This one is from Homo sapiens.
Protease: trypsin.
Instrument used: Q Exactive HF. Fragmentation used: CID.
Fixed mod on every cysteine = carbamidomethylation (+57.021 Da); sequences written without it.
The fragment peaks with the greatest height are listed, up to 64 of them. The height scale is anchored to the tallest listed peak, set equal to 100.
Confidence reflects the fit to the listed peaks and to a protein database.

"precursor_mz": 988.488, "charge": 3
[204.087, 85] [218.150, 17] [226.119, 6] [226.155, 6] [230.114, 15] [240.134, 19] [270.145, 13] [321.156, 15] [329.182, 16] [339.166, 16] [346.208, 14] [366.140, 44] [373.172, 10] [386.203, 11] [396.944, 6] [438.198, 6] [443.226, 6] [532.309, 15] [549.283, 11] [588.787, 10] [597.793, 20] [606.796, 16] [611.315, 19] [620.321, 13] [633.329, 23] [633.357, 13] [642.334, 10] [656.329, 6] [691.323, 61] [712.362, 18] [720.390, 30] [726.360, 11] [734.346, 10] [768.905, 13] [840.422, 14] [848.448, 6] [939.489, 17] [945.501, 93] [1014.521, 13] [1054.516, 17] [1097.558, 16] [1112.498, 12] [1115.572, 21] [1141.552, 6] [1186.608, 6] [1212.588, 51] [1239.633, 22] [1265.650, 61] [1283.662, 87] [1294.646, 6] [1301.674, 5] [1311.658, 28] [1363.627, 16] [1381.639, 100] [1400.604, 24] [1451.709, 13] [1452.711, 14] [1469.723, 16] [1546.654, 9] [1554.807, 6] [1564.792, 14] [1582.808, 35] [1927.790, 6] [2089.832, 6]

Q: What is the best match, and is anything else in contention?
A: KQEGPATQVDSAVGTLPATS[+79.9663]PQSTSVQAK, probability 0.99

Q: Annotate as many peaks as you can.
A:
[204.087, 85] [?] [218.150, 17] [y2+] [226.119, 6] [int PQ] [226.155, 6] [?] [230.114, 15] [int TQ] [240.134, 19] [b2-NH3+] [270.145, 13] [int PAT] [321.156, 15] [?] [329.182, 16] [y3-NH3+] [339.166, 16] [?] [346.208, 14] [y3+] [366.140, 44] [?] [373.172, 10] [int VDSA] [386.203, 11] [b3+] [396.944, 6] [?] [438.198, 6] [?] [443.226, 6] [b4+] [532.309, 15] [y5+] [549.283, 11] [?] [588.787, 10] [?] [597.793, 20] [b12-H2O++] [606.796, 16] [b12++] [611.315, 19] [b6+] [620.321, 13] [?] [633.329, 23] [?] [633.357, 13] [y6+] [642.334, 10] [y13-H3PO4++] [656.329, 6] [b13++] [691.323, 61] [y13++] [712.362, 18] [b7+] [720.390, 30] [y7+] [726.360, 11] [b15-H2O++] [734.346, 10] [?] [768.905, 13] [?] [840.422, 14] [b8+] [848.448, 6] [y8+] [939.489, 17] [b9+] [945.501, 93] [y9+] [1014.521, 13] [y10-H3PO4+] [1054.516, 17] [b10+] [1097.558, 16] [?] [1112.498, 12] [y10+] [1115.572, 21] [y11-H3PO4+] [1141.552, 6] [b11+] [1186.608, 6] [y12-H3PO4+] [1212.588, 51] [b12+] [1239.633, 22] [?] [1265.650, 61] [?] [1283.662, 87] [y13-H3PO4+] [1294.646, 6] [?] [1301.674, 5] [?] [1311.658, 28] [b13+] [1363.627, 16] [y13-H2O+] [1381.639, 100] [y13+] [1400.604, 24] [?] [1451.709, 13] [b15-H2O+] [1452.711, 14] [b15-H2O+ isotope] [1469.723, 16] [b15+] [1546.654, 9] [?] [1554.807, 6] [y16-H3PO4+] [1564.792, 14] [b16-H2O+] [1582.808, 35] [b16+] [1927.790, 6] [?] [2089.832, 6] [?]

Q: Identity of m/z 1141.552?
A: That peak, m/z 1141.552, is b11+: the first 11 residues (KQEGPATQVDS), charge 1+.

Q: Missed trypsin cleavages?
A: Count: 1. Location: after K1.

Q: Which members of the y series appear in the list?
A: y2, y3, y5, y6, y7, y8, y9, y10 and y13.